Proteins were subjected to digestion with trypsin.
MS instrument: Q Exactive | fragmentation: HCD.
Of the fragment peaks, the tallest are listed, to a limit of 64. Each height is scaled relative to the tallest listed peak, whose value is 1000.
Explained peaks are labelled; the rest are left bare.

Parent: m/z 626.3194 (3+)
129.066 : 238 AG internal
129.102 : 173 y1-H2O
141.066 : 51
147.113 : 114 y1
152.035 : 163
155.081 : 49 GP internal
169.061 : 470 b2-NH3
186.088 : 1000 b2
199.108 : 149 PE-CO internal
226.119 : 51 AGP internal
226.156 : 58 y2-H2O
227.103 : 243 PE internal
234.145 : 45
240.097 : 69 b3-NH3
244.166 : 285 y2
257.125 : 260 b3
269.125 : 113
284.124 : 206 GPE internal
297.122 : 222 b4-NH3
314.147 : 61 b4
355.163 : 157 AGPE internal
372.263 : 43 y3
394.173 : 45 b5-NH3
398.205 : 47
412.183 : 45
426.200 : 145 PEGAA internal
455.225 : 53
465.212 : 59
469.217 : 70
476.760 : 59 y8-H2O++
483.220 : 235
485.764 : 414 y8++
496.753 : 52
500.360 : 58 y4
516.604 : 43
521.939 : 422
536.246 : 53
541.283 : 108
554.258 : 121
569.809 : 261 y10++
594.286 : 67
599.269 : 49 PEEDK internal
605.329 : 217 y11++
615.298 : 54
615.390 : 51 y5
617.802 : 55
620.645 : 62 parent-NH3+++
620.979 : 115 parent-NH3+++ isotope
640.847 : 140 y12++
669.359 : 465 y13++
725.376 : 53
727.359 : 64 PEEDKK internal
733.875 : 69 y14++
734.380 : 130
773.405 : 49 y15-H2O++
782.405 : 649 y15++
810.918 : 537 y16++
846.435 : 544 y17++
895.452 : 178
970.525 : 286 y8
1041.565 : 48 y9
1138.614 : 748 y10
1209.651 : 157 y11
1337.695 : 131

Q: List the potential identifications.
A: GQAGPEGAAPAPEEDKKPK
Confidence: 0.99
Could also be: nothing close

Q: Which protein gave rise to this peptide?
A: Hypoxia up-regulated protein 1 (Hyou1, Q9JKR6), residues 670 to 688.

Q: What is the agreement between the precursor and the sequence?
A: The error is +2.0 ppm relative to the theoretical m/z of 626.3182.

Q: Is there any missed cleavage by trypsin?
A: It contains 1, located after K16.